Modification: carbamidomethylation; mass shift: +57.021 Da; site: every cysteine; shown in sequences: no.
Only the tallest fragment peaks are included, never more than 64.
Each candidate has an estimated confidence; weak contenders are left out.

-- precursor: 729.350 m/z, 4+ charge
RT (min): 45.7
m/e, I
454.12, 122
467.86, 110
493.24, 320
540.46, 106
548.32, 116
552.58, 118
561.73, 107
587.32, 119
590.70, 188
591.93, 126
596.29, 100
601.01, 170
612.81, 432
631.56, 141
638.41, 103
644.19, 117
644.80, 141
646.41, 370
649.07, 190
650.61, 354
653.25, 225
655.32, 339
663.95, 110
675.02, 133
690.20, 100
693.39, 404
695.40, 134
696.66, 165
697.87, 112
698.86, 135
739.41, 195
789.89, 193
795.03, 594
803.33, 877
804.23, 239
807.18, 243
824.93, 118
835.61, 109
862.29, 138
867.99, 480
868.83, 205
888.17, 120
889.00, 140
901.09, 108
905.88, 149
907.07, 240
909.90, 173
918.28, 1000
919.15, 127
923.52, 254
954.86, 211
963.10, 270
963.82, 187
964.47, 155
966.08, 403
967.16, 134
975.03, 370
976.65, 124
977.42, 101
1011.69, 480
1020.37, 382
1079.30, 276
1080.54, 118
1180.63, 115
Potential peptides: {"KLEFDGLYITEQPSEDDIKGQW(+31.99)DR": 0.35, "something else": 0.65}
Marked peaks:
493.24 → y12^3+
590.70 → b10^2+
612.81 → y15^3+
655.32 → b11^2+
690.20 → b6
693.39 → y5
739.41 → y12^2+
803.33 → b7 or y13^2+
867.99 → y14^2+
918.28 → y15^2+
975.03 → y16^2+
1079.30 → b9
1180.63 → b10

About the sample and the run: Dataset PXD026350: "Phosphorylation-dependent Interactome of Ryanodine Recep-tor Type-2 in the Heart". The sample derives from Mus musculus. The study maps proteins that bind the cardiac ryanodine receptor RyR2 in mouse ventricles and asks how phosphorylation at serine 2814 changes these interactions. Wild-type ventricular lysates were pulled down with anti-RyR2 antibody, IgG isotype control or beads only. Parallel anti-RyR2 pull-downs were done from wild-type, S2814A (non-phosphorylatable) and S2814D (phosphomimetic) knock-in mice. Experimental condition: material: heart ventricle lysate. The digesting enzyme was trypsin. The measurements used LTQ Orbitrap Discovery as the mass spectrometer and CID for fragmentation. The fragment scans are low resolution (about ±0.5 m/z).